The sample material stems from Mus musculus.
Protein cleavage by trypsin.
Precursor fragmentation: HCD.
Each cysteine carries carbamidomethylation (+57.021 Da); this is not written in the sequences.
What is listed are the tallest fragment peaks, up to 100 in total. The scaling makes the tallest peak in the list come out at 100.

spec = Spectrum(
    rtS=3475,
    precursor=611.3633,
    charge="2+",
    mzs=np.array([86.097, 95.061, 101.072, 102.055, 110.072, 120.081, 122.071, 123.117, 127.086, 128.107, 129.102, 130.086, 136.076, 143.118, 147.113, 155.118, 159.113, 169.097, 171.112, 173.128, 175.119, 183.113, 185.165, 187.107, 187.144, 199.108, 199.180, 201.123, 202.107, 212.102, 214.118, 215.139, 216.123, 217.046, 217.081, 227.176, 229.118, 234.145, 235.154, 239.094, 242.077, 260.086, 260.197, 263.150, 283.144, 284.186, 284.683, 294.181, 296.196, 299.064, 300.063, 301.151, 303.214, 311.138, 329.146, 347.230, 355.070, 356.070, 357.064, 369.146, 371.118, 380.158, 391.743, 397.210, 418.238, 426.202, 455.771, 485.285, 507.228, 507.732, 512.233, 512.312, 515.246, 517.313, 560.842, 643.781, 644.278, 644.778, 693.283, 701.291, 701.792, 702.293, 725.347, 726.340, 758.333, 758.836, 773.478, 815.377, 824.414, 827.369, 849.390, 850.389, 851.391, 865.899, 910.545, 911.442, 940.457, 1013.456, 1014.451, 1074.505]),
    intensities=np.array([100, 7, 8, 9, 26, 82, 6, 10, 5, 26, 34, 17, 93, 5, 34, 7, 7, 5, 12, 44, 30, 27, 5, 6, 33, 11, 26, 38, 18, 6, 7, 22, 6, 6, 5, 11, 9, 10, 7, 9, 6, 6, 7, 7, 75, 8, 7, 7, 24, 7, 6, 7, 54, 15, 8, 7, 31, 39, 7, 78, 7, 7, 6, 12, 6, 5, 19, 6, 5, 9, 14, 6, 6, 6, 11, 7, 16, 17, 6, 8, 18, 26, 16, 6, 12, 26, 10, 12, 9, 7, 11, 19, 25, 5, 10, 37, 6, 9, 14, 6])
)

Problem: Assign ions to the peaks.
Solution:
- y_1 +K, 147.113
- y_2 +I, 260.197
- y_3 +S, 347.230
- y_7, 773.478
- y_8 +H, 910.545
- y_8(2+), 455.771
- y_9(2+) +L, 512.312
- y_10(2+) +P, 560.842
- b_2 +TP, 199.108
- y_1-H2O, 129.102
- y_1-NH3, 130.086
- b_3-H2O, 294.181
- a_2, 171.112
- imm. L/I, 86.097
- imm. E, 102.055
- imm. H, 110.072

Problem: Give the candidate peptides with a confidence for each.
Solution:
1. TPLHEIALSIK [0.99]
Another precursor seems to contribute: FYSVNVDYSK (2+), giving y_2 234.145, b_2 311.138, y_3 397.210, y_4 512.233, y_6 725.347, y_7 824.414, y_8 911.442, y_9 1074.505